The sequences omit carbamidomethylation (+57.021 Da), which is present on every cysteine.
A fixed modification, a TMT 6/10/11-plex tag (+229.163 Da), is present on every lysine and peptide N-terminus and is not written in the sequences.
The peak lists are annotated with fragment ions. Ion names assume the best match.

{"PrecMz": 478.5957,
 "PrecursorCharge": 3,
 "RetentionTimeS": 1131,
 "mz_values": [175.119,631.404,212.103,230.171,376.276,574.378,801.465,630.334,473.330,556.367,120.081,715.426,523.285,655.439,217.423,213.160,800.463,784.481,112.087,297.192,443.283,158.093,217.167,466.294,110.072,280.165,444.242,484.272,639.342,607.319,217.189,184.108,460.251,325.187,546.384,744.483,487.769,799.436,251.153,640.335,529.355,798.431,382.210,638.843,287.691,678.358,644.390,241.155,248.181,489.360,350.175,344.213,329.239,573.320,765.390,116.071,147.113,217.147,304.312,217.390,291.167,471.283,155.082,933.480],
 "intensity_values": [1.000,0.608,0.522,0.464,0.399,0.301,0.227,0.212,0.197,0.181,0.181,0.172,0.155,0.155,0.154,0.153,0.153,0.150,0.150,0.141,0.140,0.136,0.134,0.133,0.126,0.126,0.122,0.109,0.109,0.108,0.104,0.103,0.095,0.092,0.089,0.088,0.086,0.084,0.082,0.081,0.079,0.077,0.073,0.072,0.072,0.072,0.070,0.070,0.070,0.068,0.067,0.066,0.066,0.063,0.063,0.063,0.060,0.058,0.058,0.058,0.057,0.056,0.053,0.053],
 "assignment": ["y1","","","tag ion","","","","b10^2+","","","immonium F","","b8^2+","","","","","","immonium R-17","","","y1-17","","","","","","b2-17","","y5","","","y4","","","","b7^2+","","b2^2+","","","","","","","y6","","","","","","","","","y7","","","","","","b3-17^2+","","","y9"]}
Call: DRPASAFAVDR, probability 99%
PTMs: only the fixed ones
Calculated mass: 1432.7626 Da
Share of listed intensity explained: 32%
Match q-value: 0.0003
Order taken from the database: D1-R2, P3-A4, V9-D10

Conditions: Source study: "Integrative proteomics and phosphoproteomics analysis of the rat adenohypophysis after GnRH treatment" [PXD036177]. The sample originates from Rattus norvegicus. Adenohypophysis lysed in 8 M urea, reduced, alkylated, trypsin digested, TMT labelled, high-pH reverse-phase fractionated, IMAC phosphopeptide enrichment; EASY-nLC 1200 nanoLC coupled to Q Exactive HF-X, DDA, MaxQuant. Recorded for this sample: material: adenohypophysis; multiplexed conditions: negative control and GnRH (gonadorelin) treated. Proteins were proteolysed with trypsin. Tandem mass spectra were obtained by HCD.